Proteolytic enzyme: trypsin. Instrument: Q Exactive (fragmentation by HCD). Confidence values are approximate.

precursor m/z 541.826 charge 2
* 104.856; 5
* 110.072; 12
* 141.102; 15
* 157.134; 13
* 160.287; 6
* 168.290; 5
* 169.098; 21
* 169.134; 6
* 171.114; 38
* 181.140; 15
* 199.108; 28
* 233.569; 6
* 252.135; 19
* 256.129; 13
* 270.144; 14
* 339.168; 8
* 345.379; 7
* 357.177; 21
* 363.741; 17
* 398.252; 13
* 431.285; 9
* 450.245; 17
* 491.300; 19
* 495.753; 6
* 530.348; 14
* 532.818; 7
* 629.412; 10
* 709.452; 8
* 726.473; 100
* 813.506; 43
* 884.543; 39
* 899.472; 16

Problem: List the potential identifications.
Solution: TPASPVVHIR(+6.02)
Estimated probability: 99%

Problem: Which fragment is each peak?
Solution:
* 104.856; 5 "none"
* 110.072; 12 "imm. H"
* 141.102; 15 "int PA-CO"
* 157.134; 13 "none"
* 160.287; 6 "none"
* 168.290; 5 "none"
* 169.098; 21 "int PA"
* 169.134; 6 "none"
* 171.114; 38 "a2"
* 181.140; 15 "y1"
* 199.108; 28 "b2"
* 233.569; 6 "none"
* 252.135; 19 "b3-H2O"
* 256.129; 13 "int PAS"
* 270.144; 14 "b3"
* 339.168; 8 "b4-H2O"
* 345.379; 7 "none"
* 357.177; 21 "b4"
* 363.741; 17 "y6^2"
* 398.252; 13 "y7-H2O^2"
* 431.285; 9 "y3"
* 450.245; 17 "none"
* 491.300; 19 "y9^2"
* 495.753; 6 "none"
* 530.348; 14 "y4"
* 532.818; 7 "parent-H2O^2"
* 629.412; 10 "none"
* 709.452; 8 "y6-NH3"
* 726.473; 100 "y6"
* 813.506; 43 "y7"
* 884.543; 39 "y8"
* 899.472; 16 "none"

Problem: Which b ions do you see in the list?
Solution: b2, b3 and b4.

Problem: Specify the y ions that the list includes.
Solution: y1, y3, y4, y6, y7, y8 and y9.

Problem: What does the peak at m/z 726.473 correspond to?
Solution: The ion observed at m/z 726.473 is y6. It represents the last 6 residues (PVVHIR), charge 1+.

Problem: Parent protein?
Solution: Heterogeneous nuclear ribonucleoprotein L (HNRNPL, P14866), residues 98 to 107.